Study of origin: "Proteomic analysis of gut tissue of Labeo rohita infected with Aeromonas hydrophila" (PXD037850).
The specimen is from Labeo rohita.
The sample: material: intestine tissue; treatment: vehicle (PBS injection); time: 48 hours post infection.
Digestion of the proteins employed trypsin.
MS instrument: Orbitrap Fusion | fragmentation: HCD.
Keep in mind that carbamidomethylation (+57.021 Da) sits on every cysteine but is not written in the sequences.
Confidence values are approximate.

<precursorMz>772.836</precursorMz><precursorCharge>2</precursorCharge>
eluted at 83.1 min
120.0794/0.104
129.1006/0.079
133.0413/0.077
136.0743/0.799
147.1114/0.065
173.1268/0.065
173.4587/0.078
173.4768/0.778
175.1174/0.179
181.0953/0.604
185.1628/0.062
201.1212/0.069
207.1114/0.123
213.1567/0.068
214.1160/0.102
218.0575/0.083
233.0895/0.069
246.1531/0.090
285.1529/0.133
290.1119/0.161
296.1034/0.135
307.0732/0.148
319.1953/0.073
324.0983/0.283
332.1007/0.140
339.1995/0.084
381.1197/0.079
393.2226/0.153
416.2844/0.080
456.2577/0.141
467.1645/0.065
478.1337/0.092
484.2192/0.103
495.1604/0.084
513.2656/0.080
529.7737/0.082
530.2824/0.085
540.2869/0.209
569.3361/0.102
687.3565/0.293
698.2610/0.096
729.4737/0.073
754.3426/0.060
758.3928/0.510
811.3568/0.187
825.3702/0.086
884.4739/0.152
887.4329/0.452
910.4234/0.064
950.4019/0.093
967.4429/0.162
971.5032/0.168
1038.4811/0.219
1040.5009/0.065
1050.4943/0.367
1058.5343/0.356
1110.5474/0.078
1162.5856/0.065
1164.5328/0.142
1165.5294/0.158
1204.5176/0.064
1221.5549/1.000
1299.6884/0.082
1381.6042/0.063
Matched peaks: 175.12: y1; 246.15: y2; 393.22: y3; 540.29: y4; 687.36: y5; 758.39: y6; 887.43: y7; 1050.49: y8; 1164.53: y9; 1221.55: y10; 324.10: b2; 381.12: b3; 495.16: b4; 1204.52: y10-NH3; 478.13: b4-NH3; 296.10: a2; 467.16: a4; 218.06: internal-CG; 332.10: internal-CGN; 120.08: immonium F; 133.04: immonium C(cam); 136.07: immonium Y; 1165.53: y9 13C
ID: YCGNYEAFFFAR
Estimated probability: 0.99
Not ruled out: none found
Modifications: only the fixed ones
Monoisotopic mass: 1543.6554 Da
Matched intensity: 50%
Bond coverage: 10 of 11
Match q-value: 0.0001
Neutral mass: 1543.657 Da